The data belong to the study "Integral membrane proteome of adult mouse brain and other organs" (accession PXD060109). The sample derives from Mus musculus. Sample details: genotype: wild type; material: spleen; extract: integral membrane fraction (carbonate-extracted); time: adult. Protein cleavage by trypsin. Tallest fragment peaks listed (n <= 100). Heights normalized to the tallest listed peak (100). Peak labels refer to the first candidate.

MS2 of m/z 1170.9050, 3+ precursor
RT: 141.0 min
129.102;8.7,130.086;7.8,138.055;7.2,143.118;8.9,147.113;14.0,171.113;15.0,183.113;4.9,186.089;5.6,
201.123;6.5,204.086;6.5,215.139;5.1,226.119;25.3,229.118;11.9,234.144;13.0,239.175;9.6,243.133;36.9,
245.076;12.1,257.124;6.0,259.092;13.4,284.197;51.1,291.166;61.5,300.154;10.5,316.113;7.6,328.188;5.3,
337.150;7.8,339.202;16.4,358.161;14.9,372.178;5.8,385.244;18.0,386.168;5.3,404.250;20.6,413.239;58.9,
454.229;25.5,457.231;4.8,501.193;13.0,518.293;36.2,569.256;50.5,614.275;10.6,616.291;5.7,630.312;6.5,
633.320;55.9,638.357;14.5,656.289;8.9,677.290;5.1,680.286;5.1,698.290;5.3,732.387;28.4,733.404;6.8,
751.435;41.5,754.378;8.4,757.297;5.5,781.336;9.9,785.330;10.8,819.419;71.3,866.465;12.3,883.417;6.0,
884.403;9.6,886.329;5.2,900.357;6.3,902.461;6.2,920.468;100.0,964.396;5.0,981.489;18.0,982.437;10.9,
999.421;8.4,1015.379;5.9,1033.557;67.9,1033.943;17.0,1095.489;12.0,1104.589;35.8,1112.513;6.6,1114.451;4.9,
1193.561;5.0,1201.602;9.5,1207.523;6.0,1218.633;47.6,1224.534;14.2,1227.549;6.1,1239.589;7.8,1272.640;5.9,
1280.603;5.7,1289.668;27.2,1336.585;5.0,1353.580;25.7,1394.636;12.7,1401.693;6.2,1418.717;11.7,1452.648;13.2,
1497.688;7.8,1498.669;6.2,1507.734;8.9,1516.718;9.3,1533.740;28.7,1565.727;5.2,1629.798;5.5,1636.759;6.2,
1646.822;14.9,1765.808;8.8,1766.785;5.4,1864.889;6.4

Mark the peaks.
y1 (147.113), y2 (234.144), y3 (291.166), y4 (404.250), y5 (518.293), y6 (633.320), y7 (732.387), y8 (819.419), y9 (920.468), y10 (1033.557), y11 (1104.589), y12 (1218.633), y13 (1289.668), y14 (1418.717), y15 (1533.740), y16 (1646.822), b2 (171.113), b3 (284.197), b4 (413.239), b6 (638.357), b7 (751.435), b8 (866.465), b9 (981.489), b11 (1193.561), b12 (1280.603), b13 (1394.636), b14 (1507.734), b15 (1636.759), b16 (1765.808), b17 (1864.889), y1-H2O (129.102), y1-NH3 (130.086), y6-NH3 (616.291), y9-H2O (902.461), y12-NH3 (1201.602), y13-NH3 (1272.640), y14-NH3 (1401.693), y15-NH3 (1516.718), y16-NH3 (1629.798), a2 (143.118), a4 (385.244), internal AN (186.089), internal ID-CO (201.123), internal LT (215.139), internal PQ (226.119), internal ID (229.118), internal LE (243.133), internal DE (245.076), internal ANA (257.124), internal EE (259.092), internal DEA (316.113), internal VID (328.188), internal PQI (339.202), internal EEV (358.161), internal LEE (372.178), internal EANA (386.168), internal PQID (454.229), internal EVID (457.231), internal PQIDD (569.256), internal PDSNLE (656.289)

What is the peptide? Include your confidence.
GLLEPQIDDPDSNLEEVIDEANALTSVDNLGSK - 99%

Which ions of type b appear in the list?
b2, b3, b4, b6, b7, b8, b9, b11, b12, b13, b14, b15, b16 and b17.

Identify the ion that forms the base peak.
m/z 920.468 is identified as y9, representing the last 9 residues (TSVDNLGSK), charge 1+.